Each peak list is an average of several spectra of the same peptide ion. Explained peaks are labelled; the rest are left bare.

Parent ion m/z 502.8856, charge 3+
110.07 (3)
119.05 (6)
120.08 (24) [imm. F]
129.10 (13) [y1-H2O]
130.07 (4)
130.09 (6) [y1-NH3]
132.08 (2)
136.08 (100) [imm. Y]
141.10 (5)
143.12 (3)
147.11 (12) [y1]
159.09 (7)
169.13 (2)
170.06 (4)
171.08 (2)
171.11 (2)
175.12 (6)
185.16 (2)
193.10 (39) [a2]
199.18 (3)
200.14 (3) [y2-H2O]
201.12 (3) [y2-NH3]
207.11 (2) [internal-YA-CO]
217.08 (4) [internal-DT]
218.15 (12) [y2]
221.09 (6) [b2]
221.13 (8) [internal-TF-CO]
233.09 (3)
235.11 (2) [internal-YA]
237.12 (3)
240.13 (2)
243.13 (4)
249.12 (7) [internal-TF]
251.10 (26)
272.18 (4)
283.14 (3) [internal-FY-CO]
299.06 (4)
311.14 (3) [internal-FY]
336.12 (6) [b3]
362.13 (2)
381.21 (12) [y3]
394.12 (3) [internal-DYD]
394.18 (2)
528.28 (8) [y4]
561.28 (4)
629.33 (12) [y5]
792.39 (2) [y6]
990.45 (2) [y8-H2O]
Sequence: GYDYDTYTFYAK, 0.99
Modifications: none
Chemical formula: C72H91N13O23
Matched intensity: 74%
Organism: Escherichia coli
Residues whose order the peaks leave open: G1-Y2, Y4-T6

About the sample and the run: The sample was sourced from Escherichia coli. Peptide fragmentation: HCD.